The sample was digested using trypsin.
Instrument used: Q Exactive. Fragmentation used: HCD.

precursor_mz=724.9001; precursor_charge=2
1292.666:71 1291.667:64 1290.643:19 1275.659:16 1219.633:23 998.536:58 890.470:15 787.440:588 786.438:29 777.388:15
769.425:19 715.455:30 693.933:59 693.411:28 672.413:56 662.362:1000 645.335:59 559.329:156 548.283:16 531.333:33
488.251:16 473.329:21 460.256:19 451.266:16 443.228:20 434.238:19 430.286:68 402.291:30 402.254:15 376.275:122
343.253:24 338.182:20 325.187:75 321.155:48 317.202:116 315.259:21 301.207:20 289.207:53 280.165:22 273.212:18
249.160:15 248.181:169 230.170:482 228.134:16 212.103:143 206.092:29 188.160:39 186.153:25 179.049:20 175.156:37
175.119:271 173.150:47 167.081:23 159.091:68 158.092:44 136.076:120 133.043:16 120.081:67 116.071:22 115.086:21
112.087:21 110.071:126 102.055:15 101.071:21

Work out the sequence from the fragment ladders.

Precursor m/z 724.9001 at 2+ works out to 1447.786 Da neutral mass.

The y series is read from the C-terminus and starts from water plus a proton (19.018):
y1 175.119: +156.101 = R
y2 338.182: +163.063 = Y
y3 451.266: +113.084 = L/I
y5 662.362: +211.096 = a gap that could be N + P
y6 777.388: +115.026 = D
y7 890.470: +113.082 = L/I
Interval from the last y ion to the full peptide (MH+): 558.32 = a stretch of undetermined residues

The b-ion series, read from the N-terminus, with a start of 1.007 (one proton):
b1 317.202: +316.195 = S with the terminal +229.16
b2 430.286: +113.084 = L/I
b3 559.329: +129.043 = E
b4 672.413: +113.084 = L/I
b5 787.440: +115.027 = D
b7 998.536: +211.096 = a gap that could be N + P
Whole peptide (MH+, less water) minus the last b ion: 432.25 = a stretch of undetermined residues

So far the sequence reads (+229.16)-SLELD{211.096}LYR, with masses in place of the unread parts. Each L may be isoleucine.

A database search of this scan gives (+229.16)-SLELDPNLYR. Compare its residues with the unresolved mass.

The gap of 211.096 is PN, calculated 211.096.
Its calculated mass is 1447.787 Da, and the precursor gives 1447.786.

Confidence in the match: near certain, 99%
Annotated peaks:
ion	m/z
y1	175.119
y2	338.182
y3	451.266
y5	662.362
y6	777.388
y7	890.470
b1	317.202
b2	430.286
b3	559.329
b4	672.413
b5	787.440
b7	998.536
y1-NH3	158.092
y2-NH3	321.155
y3-NH3	434.238
y4-NH3	548.283
y5-NH3	645.335
b5-H2O	769.425
a1	289.207
a2	402.291
a3	531.333
int(PN)	212.103
int(NL)	228.134
int(PNL)	325.187
int(PNLY)	488.251
Imm-E	102.055
Imm-R-NH3	112.087
Imm-Y	136.076
tag ion	230.170